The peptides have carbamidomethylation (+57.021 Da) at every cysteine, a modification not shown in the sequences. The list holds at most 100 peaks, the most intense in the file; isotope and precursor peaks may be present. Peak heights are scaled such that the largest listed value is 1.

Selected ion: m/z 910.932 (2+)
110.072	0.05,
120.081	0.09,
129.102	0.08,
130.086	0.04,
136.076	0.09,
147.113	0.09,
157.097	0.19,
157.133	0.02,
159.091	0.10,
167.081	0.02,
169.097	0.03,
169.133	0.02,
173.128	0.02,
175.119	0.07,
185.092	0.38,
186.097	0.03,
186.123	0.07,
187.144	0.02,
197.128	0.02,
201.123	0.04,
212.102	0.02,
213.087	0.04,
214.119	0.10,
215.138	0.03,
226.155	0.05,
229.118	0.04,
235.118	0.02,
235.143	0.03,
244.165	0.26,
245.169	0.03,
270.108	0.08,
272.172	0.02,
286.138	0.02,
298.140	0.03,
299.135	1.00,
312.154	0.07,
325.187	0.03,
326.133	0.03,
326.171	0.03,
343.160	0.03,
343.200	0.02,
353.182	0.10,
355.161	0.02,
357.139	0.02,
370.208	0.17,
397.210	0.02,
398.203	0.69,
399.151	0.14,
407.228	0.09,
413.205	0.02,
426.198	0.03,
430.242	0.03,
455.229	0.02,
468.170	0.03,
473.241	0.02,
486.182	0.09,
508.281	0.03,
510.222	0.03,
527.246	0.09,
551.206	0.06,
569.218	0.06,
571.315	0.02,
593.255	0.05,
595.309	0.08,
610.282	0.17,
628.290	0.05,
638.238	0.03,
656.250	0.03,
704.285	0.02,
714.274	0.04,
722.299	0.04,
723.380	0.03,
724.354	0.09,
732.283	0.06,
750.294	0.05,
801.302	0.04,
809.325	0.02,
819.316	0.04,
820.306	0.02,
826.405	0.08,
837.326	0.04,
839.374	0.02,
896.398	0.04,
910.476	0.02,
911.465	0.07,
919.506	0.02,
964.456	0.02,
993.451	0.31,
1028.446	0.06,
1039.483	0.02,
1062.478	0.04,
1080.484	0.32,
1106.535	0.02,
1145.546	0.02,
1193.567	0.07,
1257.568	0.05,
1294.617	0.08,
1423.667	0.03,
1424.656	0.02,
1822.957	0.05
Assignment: (fo)-GVNVETISPGDESTYPK
Confidence: highly likely
Not ruled out: n/a
Modifications: formylation on the N-terminus
Molecular formula: C78H121N19O31
Calculated mass: 1819.8476 Da
Share of listed intensity explained: 72%
Bond coverage: 15 of 16
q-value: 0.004
Residues the ladder does not order: G1-V2
Explained peaks:
299.135 → b3
398.203 → b4
185.092 → b2
1080.484 → y10
993.451 → y9
244.165 → y2
157.097 → a2
370.208 → a4
610.282 → b6-H2O
399.151 → int. PGDE
214.119 → int. VN
724.354 → y6
136.076 → imm(Y)
407.228 → y3
527.246 → b5
486.182 → int. PGDES
147.113 → y1
270.108 → int. PGD
1294.617 → y12
129.102 → y1-H2O
595.309 → y5
186.123 → int. VN-CO
1193.567 → y11
628.290 → b6
226.155 → y2-H2O
201.123 → int. IS
1062.478 → y10-H2O
896.398 → y8
229.118 → int. VE
130.086 → y1-NH3
510.222 → b5-NH3
245.169 → y2 isotope
508.281 → y4
186.097 → b2 isotope
1423.667 → y13
215.138 → int. TI
343.160 → int. NVE
187.144 → int. TI-CO
357.139 → int. SPGD
197.128 → int. TI-H2O
839.374 → y7
173.128 → int. IS-CO
167.081 → b2-H2O

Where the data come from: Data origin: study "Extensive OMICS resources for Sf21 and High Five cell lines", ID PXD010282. The study covers Spodoptera frugiperda and Trichoplusia ni. Sample details: strain: Sf21; material: cells; extract: tryptic peptides, high pH reversed-phase prefractionated; method: MaxQuant Andromeda peak list, HCD FTMS. Proteins were subjected to digestion with trypsin. The software merged each recognised isotope cluster into one peak at charge 1.